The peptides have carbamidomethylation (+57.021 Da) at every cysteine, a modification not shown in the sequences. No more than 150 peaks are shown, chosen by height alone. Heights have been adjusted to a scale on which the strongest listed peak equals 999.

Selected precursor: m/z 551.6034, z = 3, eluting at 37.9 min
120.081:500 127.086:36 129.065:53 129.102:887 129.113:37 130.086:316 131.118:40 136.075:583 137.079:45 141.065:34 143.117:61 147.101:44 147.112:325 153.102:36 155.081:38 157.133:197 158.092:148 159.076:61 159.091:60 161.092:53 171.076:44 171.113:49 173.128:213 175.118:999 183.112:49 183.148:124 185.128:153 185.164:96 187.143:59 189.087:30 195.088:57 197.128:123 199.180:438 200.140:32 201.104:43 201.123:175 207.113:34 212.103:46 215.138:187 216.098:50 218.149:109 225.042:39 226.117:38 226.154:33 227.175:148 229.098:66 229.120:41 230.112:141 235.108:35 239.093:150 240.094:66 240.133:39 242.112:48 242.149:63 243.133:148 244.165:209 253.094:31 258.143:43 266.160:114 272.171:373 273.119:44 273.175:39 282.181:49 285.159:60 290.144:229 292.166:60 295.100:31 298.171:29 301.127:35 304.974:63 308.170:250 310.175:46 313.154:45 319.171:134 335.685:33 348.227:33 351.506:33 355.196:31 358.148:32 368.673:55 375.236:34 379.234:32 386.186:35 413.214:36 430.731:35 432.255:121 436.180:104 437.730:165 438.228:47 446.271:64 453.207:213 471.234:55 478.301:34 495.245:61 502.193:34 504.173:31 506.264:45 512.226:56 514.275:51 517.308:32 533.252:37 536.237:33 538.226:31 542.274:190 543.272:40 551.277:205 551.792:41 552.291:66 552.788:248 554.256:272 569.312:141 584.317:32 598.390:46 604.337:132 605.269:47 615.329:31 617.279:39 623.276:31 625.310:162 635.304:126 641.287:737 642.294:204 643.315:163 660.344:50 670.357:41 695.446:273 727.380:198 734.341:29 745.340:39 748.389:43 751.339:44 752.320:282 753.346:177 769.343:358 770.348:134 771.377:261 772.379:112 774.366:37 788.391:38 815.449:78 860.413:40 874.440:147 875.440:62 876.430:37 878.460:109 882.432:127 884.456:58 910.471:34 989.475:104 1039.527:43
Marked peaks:
y(1): 175.118
y(2): 290.144
y(3): 453.207
y(4): 554.256
y(5): 641.287
y(6): 769.343
y(7): 882.432
b(2): 171.113
b(3): 308.170
b(4): 471.234
b(5): 542.274
b(6): 643.315
b(7): 771.377
b(7)++: 386.186
b(8): 884.456
y(1)-NH3: 158.092
y(2)-NH3: 273.119
y(3)-NH3: 436.180
y(4)-H2O: 536.237
y(5)-H2O: 623.276
y(6)-H2O: 751.339
y(6)-NH3: 752.320
b(2)-H2O: 153.102
b(6)-H2O: 625.310
b(6)-H2O++: 313.154
a(2): 143.117
a(5): 514.275
int. GHY: 358.148
imm(R): 129.113
imm(Y): 136.075
imm(Y) isotope: 137.079
y(5) isotope: 642.294
y(6) isotope: 770.348
b(7) isotope: 772.379
Best hit: LGHYATQLQSTYDR [99%]
Backbone bonds with an ion: 12 of 13
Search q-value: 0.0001
Residues the ladder does not order: L1-G2

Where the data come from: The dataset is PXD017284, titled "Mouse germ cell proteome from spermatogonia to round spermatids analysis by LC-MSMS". organism=Mus musculus. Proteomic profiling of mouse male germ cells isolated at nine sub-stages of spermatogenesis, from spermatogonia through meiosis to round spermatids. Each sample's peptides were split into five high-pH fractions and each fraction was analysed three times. Sample conditions: material: male germ cells; fraction: fraction 3. The proteins underwent trypsin digestion. Acquisition: HCD on Q Exactive HF.